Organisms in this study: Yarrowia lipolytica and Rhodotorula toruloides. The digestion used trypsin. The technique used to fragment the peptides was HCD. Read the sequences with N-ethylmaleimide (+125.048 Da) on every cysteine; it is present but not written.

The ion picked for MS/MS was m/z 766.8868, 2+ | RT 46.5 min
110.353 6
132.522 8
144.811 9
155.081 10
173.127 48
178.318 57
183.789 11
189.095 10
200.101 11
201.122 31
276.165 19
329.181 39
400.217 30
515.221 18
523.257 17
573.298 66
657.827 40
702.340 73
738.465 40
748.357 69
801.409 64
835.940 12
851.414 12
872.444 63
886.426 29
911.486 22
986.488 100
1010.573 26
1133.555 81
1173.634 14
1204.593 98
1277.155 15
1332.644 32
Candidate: TVQAFNAVEPAETR
Est. probability: 0.99
Other candidates: none
Theoretical neutral mass: 1531.7631 Da
Precursor mass error: -2.6 ppm
Cleavages seen: 9 of 13
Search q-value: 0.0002
Neutral mass: 1531.759 Da
Ions assigned: a(2) at 173.127, internal QA at 200.101, b(2) at 201.122, y(2) at 276.165, b(3) at 329.181, b(4) at 400.217, y(5) at 573.298, y(12)-H2O 2+ at 657.827, y(6) at 702.340, y(7) at 801.409, y(8) at 872.444, y(9) at 986.488, y(10) at 1133.555, y(11) at 1204.593, y(12) at 1332.644